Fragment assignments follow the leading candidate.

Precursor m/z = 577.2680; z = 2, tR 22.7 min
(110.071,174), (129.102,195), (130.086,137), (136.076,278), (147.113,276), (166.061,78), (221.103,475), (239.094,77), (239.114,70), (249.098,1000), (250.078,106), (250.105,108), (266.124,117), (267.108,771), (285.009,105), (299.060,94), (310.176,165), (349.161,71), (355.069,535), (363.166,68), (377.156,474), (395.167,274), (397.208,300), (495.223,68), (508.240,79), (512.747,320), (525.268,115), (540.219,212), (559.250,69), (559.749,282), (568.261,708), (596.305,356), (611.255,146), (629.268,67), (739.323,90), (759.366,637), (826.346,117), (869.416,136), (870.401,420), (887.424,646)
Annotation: y1 +K at 147.113 | y2 +Y at 310.176 | y3 +S at 397.208 | y4 +Q at 525.268 | y5 +A at 596.305 | y6 +Y at 759.366 | y7 +Q at 887.424 | y8++ +H at 512.747 | b2 +EH at 267.108 | b3 +Q at 395.167 | b5 +YA at 629.268 | y1-H2O at 129.102 | y1-NH3 at 130.086 | y4-NH3 at 508.240 | y7-H2O at 869.416 | y7-NH3 at 870.401 | b2-H2O at 249.098 | b3-H2O at 377.156 | b4-H2O at 540.219 | b5-H2O at 611.255 | b7-H2O at 826.346 | a2 at 239.114 | precursor-H2O++ at 568.261 | HQ internal at 266.124 | QYA internal at 363.166 | immonium H at 110.071 | immonium Y at 136.076
Peptide: EHQYAQSYK
Match confidence: almost certain
Modified residues: none; Chemical formula: C51H72N14O17; Monoisotopic mass: 1152.5200 Da; Precursor mass error: +1.3 ppm; Intensity explained: 79%; Backbone bonds with an ion: 8 of 8; Protein match: Nuclear distribution protein nudE-like 1 (NDEL1, Q9GZM8); Precursor neutral mass: 1152.521 Da; Residues the ladder does not order: none

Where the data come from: Taxonomy: Homo sapiens. Fragment ions were generated by HCD.